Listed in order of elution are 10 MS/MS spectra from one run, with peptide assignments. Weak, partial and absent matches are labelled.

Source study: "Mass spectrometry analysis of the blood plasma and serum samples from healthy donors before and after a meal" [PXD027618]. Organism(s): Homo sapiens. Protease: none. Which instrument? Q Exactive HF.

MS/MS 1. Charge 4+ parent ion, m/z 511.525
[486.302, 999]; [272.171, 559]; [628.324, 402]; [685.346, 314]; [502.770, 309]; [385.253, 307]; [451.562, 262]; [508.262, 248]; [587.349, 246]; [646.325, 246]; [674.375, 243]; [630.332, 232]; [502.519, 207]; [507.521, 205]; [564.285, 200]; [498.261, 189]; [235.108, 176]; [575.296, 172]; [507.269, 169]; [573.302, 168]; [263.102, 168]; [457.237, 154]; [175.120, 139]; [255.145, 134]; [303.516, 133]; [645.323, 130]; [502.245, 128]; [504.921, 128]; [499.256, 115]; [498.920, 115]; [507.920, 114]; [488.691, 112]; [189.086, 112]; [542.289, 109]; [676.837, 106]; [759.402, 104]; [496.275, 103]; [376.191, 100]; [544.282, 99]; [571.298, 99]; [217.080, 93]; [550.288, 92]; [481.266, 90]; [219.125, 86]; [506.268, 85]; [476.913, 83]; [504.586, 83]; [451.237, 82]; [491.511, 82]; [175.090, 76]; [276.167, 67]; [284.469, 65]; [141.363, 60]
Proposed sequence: SESVRRPWEKNSTTLPR, probability 99%
Formula: C87H143N29O28; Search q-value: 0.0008
Fragment ions: 175.12 -> y1+ | 189.09 -> a2+ | 217.08 -> b2+ | 255.15 -> y2-NH3+ | 272.17 -> y2+ | 385.25 -> y3+ | 457.24 -> b11+++ | 486.30 -> y4+ | 507.27 -> precursor-NH3++++ | 507.52 -> precursor-NH3++++ isotope | 564.29 -> b9++ | 587.35 -> y5+ | 628.32 -> b10++ | 674.38 -> y6+ | 676.84 -> b11-NH3++ | 685.35 -> b11++

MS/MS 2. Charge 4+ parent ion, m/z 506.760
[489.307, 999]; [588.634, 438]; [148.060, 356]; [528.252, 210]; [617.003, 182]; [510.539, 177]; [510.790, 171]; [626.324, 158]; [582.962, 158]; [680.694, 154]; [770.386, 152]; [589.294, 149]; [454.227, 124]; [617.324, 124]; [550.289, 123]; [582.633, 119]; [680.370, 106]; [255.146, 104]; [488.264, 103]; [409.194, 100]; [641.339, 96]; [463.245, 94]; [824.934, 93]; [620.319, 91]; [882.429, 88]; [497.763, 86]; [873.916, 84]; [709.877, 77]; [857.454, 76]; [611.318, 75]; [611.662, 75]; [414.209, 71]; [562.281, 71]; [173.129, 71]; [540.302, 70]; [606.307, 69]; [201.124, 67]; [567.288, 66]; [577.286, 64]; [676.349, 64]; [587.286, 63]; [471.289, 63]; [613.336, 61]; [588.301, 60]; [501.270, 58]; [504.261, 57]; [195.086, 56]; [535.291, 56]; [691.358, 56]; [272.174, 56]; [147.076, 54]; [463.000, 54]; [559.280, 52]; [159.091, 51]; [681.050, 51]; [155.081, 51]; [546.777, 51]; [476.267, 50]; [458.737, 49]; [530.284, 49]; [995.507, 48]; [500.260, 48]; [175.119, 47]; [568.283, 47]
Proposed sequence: ARGENLEHLRNKTEDLE, probability 99%
Formula: C83H138N28O31; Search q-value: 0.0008
Fragment ions: 148.06 -> y1+ | 414.21 -> b4+ | 454.23 -> b8++ | 500.26 -> a5+ | 528.25 -> b5+ | 550.29 -> b14+++ | 588.63 -> b15+++ | 626.32 -> b16+++ | 641.34 -> b6+ | 709.88 -> b12++ | 770.39 -> b7+ | 824.93 -> b14++ | 873.92 -> b15-NH3++ | 882.43 -> b15++

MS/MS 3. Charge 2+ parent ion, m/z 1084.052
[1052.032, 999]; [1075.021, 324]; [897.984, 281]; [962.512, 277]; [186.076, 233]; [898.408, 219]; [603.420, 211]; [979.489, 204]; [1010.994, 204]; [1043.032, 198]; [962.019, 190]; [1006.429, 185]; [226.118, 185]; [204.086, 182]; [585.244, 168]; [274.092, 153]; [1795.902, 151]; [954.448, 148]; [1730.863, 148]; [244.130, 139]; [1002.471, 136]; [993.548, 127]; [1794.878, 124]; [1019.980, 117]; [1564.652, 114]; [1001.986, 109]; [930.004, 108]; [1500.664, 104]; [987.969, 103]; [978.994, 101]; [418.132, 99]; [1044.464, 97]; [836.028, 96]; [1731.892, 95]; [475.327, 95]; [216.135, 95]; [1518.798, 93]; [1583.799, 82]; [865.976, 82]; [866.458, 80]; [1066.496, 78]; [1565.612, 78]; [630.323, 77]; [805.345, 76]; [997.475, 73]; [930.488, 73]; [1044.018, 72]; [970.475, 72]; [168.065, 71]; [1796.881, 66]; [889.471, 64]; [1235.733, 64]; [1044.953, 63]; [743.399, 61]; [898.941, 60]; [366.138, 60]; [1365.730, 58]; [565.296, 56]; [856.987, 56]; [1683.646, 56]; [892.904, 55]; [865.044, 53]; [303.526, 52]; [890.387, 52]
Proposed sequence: (+42.01)-SDKPDM(+15.99)AEIEKFDKSKLK, probability 90%
Formula: C94H155N23O33S; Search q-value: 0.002
Fragment ions: 475.33 -> y4+ | 585.24 -> b5+ | 603.42 -> y5+ | 865.98 -> y15-CH4SO++ | 889.47 -> y15-NH3++ | 897.98 -> y15++ | 954.45 -> b16++ | 962.02 -> y16++ | 962.51 -> y16++ isotope | 1001.99 -> b17-H2O++ | 1002.47 -> b17-NH3++ | 1010.99 -> b17++ | 1235.73 -> y10+

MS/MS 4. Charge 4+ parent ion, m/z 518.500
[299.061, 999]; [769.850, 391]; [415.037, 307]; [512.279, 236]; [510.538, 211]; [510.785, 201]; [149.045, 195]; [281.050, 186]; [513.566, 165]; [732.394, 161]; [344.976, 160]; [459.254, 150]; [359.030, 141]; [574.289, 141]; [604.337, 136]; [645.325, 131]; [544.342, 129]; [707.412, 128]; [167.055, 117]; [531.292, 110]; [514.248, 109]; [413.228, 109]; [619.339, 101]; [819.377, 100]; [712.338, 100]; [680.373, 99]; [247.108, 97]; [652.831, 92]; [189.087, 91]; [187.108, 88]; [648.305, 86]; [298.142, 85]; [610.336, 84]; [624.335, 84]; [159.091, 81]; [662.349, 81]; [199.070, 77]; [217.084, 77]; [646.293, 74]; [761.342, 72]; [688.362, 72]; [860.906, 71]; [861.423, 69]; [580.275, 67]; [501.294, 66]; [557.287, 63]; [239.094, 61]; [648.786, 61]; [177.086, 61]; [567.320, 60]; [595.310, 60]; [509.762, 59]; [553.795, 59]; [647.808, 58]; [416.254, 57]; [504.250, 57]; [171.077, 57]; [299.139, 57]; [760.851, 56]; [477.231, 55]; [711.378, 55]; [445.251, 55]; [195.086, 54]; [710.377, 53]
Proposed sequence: KDRMDKNASTFEDVTQVS, probability 90%
Formula: C85H139N25O33S; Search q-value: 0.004
Fragment ions: 187.11 -> y2-H2O+ | 513.57 -> b13+++ | 514.25 -> precursor-NH3++++ | 574.29 -> b10++ | 580.28 -> b15+++ | 646.29 -> b5+ | 647.81 -> b11++ | 648.31 -> y17+++ | 712.34 -> b12++ | 760.85 -> b13-H2O++ | 761.34 -> b13-NH3++ | 769.85 -> b13++ | 819.38 -> b14++ | 860.91 -> b15-H2O++

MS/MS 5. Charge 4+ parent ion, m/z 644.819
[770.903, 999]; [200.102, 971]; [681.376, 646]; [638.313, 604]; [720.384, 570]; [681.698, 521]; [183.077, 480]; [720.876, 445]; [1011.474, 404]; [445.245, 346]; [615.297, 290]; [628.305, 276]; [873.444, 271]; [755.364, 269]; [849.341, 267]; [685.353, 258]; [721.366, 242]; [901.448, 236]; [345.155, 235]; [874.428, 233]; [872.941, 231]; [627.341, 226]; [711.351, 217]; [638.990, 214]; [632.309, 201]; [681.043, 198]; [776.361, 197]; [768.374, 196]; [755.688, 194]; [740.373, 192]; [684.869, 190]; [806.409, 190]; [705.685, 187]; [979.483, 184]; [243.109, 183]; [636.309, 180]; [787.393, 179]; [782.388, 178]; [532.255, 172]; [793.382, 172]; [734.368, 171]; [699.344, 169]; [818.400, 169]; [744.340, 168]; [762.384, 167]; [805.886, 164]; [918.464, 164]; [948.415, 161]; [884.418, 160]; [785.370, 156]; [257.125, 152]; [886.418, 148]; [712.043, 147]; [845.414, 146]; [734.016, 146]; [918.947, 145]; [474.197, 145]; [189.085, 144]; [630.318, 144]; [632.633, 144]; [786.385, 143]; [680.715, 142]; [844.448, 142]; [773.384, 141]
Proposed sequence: AQINQGESITHALKHVSDDM(+15.99)KTH, probability 90%
Formula: C107H174N34O38S; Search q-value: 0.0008
Fragment ions: 183.08 -> b2-NH3+ | 200.10 -> b2+ | 257.13 -> y2+ | 532.26 -> y4+ | 699.34 -> y12++ | 755.36 -> y20+++ | 806.41 -> b15-NH3++ | 818.40 -> y14++ | 849.34 -> y7+ | 918.46 -> y16++ | 948.42 -> y8+

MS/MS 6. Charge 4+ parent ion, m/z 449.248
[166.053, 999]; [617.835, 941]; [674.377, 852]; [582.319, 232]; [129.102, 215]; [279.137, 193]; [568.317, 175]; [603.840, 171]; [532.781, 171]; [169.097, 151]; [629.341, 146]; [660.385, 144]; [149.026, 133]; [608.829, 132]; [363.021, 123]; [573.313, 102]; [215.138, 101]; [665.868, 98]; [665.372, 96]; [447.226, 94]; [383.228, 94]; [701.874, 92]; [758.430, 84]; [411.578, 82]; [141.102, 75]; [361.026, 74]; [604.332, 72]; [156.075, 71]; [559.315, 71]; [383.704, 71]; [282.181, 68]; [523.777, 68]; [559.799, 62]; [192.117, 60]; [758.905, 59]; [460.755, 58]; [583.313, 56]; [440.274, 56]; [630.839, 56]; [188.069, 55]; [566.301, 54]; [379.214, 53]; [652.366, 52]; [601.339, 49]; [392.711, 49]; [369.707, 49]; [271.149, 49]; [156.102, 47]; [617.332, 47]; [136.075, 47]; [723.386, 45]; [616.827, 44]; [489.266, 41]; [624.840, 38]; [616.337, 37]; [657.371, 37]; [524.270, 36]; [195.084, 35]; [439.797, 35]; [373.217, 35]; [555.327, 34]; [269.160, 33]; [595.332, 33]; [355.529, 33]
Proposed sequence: NRVGKVEHGSVALPAIM(+15.99), probability 99%
Formula: C77H132N24O23S; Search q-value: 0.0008
Fragment ions: 141.10 -> internal-PA-CO | 166.05 -> y1+ | 169.10 -> internal-PA | 215.14 -> y2-CH4SO+ | 271.15 -> b2+ | 279.14 -> y2+ | 282.18 -> internal-ALP | 383.23 -> y4-CH4SO+ | 447.23 -> y4+ | 460.76 -> b8++ | 489.27 -> b9++ | 523.78 -> b10-H2O++ | 524.27 -> b10-NH3++ | 532.78 -> b10++ | 573.31 -> b11-H2O++ | 582.32 -> b11++ | 608.83 -> b12-H2O++ | 617.84 -> b12++ | 665.37 -> b13-H2O++ | 665.87 -> b13-NH3++ | 674.38 -> b13++

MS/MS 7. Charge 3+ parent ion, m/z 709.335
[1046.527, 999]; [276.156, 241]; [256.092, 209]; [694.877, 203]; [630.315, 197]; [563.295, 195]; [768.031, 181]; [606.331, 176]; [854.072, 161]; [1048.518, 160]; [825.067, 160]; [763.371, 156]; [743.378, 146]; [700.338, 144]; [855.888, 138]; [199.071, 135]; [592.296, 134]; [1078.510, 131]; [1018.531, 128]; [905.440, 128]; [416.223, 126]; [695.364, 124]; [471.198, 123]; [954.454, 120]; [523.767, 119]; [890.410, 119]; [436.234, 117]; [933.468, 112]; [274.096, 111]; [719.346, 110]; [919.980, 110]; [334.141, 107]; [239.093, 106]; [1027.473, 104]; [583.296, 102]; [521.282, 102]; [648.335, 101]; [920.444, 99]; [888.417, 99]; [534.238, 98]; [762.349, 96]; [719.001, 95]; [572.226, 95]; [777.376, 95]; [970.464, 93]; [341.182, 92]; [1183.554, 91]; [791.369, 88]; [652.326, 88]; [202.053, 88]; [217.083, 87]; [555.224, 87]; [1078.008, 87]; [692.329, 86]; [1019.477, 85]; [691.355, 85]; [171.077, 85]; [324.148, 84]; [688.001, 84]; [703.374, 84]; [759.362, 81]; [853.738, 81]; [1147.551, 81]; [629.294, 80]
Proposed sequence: AM(+15.99)KDEEKMEIQEMQLKE, probability 75%; AM(+15.99)KDEEKMELQEMQLKE, probability 25%
Fragment ions (top candidate): 276.16 -> y2+ | 648.34 -> y5+ | 688.00 -> precursor-CH4SO+++ | 759.36 -> y6-H2O+ | 777.38 -> y6+ | 888.42 -> y7-NH3+ | 890.41 -> y14++ | 905.44 -> y7+ | 954.45 -> y15++ | 1018.53 -> y8+ | 1019.48 -> y16-NH3++ | 1147.55 -> y9+

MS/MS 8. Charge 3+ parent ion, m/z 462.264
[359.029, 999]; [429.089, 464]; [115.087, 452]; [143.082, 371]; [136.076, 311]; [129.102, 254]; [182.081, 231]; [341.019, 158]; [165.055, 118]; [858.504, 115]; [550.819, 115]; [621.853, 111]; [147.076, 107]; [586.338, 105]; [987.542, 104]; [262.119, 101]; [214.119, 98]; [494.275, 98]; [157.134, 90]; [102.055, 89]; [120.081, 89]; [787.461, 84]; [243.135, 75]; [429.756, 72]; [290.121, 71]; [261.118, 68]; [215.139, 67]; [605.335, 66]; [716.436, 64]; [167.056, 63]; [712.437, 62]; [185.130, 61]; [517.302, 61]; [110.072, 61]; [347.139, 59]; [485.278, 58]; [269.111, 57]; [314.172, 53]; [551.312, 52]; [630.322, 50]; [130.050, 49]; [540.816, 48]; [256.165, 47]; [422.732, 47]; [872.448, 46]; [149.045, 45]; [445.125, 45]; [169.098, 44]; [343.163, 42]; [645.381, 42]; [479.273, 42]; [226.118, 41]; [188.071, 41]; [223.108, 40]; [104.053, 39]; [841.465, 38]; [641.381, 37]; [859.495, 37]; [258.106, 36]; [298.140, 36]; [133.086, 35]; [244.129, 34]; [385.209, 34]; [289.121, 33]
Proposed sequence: AAAAIEAAAKKLEQ, probability 99%
Formula: C60H105N17O20; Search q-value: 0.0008
Fragment ions: 102.06 -> imm. E | 115.09 -> a2+ | 130.05 -> y1-NH3+ | 143.08 -> b2+ | 147.08 -> y1+ | 214.12 -> b3+ | 256.17 -> internal-AAI | 258.11 -> y2-H2O+ | 314.17 -> internal-AIE | 343.16 -> internal-EAAA | 385.21 -> internal-AAIE | 429.76 -> y8++ | 485.28 -> y9-H2O++ | 494.28 -> y9++ | 517.30 -> y4+ | 550.82 -> y10++ | 586.34 -> y11++ | 621.85 -> y12++ | 645.38 -> y5+ | 716.44 -> y6+ | 787.46 -> y7+ | 841.47 -> y8-NH3+ | 858.50 -> y8+ | 987.54 -> y9+

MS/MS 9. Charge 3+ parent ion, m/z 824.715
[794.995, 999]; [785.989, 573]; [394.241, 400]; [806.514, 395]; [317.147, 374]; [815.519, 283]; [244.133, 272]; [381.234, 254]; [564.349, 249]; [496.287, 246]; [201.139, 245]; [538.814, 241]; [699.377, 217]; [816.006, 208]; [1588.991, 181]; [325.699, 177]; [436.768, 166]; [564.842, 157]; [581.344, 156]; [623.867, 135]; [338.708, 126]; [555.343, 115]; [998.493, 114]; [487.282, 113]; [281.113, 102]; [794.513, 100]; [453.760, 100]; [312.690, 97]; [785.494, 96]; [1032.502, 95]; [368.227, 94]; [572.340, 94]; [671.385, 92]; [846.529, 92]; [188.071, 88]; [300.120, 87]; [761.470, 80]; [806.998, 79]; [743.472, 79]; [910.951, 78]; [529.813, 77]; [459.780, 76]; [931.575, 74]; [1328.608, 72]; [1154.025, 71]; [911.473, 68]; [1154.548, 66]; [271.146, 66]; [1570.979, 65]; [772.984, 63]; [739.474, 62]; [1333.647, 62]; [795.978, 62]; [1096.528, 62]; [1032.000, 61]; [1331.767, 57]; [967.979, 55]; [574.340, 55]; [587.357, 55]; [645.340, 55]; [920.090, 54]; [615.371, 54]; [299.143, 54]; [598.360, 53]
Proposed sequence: SLDRNLPSDSQDLGQHGLEEDF, probability 90%
Formula: C103H158N30O41; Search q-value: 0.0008
Fragment ions: 281.11 -> y2+ | 671.39 -> a6+ | 699.38 -> b6+ | 998.49 -> b9+ | 1032.00 -> b19++ | 1032.50 -> b19++ isotope | 1096.53 -> b20++ | 1154.03 -> b21++ | 1328.61 -> b12+

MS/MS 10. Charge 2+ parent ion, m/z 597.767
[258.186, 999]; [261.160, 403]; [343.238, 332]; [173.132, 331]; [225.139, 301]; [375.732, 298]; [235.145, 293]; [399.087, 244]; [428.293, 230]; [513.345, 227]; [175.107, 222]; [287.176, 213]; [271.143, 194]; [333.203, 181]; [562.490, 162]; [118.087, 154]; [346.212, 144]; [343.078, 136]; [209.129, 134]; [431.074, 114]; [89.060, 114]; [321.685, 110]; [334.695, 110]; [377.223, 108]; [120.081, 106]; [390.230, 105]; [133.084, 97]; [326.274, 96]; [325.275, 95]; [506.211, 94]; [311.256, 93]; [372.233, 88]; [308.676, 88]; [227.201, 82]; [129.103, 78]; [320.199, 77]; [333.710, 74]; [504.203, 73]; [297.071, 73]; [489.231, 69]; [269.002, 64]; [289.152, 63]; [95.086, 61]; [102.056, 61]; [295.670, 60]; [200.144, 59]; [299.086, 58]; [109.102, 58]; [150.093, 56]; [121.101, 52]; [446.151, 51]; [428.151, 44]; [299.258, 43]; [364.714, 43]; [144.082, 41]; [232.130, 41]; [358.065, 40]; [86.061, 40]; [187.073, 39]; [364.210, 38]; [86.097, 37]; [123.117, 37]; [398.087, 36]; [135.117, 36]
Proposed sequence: SGEGDFLAEGGGV, probability 90%
Formula: C50H75N13O21; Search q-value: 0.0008
Fragment ions: 86.10 -> imm. L/I | 102.06 -> imm. E | 118.09 -> y1+ | 120.08 -> imm. F | 175.11 -> y2+ | 232.13 -> y3+ | 271.14 -> y4-H2O+ | 289.15 -> y4+ | 446.15 -> b5+ | 489.23 -> y6+